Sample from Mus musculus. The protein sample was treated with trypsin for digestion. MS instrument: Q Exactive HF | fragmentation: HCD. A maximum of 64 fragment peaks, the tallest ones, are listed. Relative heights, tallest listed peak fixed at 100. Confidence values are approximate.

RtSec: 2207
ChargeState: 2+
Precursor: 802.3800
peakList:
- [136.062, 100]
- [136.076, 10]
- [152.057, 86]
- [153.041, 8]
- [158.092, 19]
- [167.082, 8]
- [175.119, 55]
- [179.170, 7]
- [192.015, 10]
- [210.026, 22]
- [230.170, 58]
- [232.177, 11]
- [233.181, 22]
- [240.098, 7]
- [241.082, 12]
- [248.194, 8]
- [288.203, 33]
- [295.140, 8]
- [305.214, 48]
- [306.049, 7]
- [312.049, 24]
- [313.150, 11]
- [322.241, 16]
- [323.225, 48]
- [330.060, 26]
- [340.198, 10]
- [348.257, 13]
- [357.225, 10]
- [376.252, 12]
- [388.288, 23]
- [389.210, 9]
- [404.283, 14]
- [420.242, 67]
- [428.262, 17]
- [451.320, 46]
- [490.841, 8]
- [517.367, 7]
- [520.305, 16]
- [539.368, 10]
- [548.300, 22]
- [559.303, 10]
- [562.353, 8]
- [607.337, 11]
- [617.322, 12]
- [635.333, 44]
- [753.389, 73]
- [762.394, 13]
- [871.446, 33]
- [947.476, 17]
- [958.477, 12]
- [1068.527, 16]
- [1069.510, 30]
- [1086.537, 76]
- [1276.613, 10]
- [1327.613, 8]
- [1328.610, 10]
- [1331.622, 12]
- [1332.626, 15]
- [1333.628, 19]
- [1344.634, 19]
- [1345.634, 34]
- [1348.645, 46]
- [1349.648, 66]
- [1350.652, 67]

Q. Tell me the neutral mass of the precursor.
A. 1602.745 Da, found by subtracting 1.00728 from the m/z and multiplying the difference by 2.

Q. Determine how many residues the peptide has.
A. The peptide is 11 residues long.

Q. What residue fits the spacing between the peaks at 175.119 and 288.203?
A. Observed difference: 113.084. Matching residue: leucine or isoleucine (L/I). Residue mass: 113.084.

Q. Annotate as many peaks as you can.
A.
y1-NH3 158.092
y1 175.119
y2 288.203
int. QSP-H2O 295.140
tag ion 305.214
int. QSP 313.150
y3-H3PO4 357.225
b1 420.242
y4-H3PO4 428.262
a2 520.305
b2 548.300
y5-H3PO4 559.303
a3 607.337
b3-H2O 617.322
b3 635.333
precursor-H3PO4²⁺ 753.389
y8-H3PO4 871.446
b6 947.476
y9-H3PO4 958.477
y10-H3PO4 1086.537

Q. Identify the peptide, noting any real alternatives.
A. {"[TMTpro]-DQSPSQMAS[Phospho]LR": "99%"}